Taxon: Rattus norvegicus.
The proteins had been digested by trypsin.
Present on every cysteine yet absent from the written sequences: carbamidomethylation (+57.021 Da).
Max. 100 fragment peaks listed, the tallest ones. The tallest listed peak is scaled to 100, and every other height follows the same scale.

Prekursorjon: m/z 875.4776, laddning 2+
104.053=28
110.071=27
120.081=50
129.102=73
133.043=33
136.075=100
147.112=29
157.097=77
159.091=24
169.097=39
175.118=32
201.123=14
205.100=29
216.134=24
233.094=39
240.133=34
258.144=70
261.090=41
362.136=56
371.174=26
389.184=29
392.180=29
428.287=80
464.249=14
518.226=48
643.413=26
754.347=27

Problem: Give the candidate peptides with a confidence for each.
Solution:
  [Carbamyl]-ITMEVYDLVSKPAIK [90%]

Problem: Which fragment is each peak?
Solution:
136.08	imm(Y)
428.29	y4
157.10	b1
129.10	a1
258.14	b2
362.14	internal-TME
518.23	b4
261.09	internal-ME
169.10	internal-PA
233.09	internal-TM
240.13	b2-H2O
392.18	internal-EVY
389.18	b3
147.11	y1
205.10	internal-TM-CO
104.05	imm(M)
643.41	y6
371.17	b3-H2O
216.13	internal-SK

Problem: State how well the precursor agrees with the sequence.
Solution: The expected m/z is 875.4764, making the error +1.4 ppm.

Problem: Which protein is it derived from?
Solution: CD48 antigen (Cd48, P10252), residues 120 to 134.